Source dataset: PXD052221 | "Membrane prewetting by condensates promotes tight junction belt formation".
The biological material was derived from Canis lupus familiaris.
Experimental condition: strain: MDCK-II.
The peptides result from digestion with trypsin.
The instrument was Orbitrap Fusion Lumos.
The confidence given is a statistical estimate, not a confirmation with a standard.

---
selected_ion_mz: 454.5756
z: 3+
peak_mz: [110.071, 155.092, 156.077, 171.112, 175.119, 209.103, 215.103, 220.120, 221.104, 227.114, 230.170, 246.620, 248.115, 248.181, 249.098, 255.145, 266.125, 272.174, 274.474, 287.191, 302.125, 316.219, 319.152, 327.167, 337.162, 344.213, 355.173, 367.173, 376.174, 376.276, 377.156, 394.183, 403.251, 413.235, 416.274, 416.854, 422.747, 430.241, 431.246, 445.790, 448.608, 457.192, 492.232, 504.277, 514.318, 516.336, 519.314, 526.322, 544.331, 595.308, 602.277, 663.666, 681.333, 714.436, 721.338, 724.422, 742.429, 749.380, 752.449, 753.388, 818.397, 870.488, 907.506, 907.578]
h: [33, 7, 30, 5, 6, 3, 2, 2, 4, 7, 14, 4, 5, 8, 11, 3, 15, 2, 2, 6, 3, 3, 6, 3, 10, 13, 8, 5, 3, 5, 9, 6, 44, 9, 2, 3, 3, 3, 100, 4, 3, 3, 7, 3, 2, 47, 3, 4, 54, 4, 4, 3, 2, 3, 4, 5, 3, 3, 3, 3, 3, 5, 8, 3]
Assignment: [TMT6plex]-GGSLPTQHQAH
P(correct): 0.99
Other contenders: n/a
Modified residues: a TMT 6/10/11-plex tag on the N-terminus
Formula: C55[13C]4H93N18[15N]O18
Mass error: -0.1 ppm
Share of listed intensity explained: 77%
Cleavages seen: 10 of 10
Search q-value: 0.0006
Precursor neutral mass: 1360.705 Da
Stretches of unproven order: none
Explained peaks: imm(H) (110.071) | y1 (156.077) | y2-H2O (209.103) | y2 (227.114) | intact tag (230.170) | y4^2 (246.620) | int(QH) (266.125) | b1 (287.191) | a2 (316.219) | int(PTQ) (327.167) | y3-H2O (337.162) | b2 (344.213) | y3 (355.173) | int(TQH) (367.173) | int(QHQ) (394.183) | a3 (403.251) | b3-H2O (413.235) | b3 (431.246) | y4 (492.232) | b8^2 (504.277) | a4 (516.336) | b4-H2O (526.322) | b4 (544.331) | b10-NH3^2 (595.308) | a6 (714.436) | y6 (721.338) | b6-H2O (724.422) | b6 (742.429) | y7 (818.397) | b7 (870.488)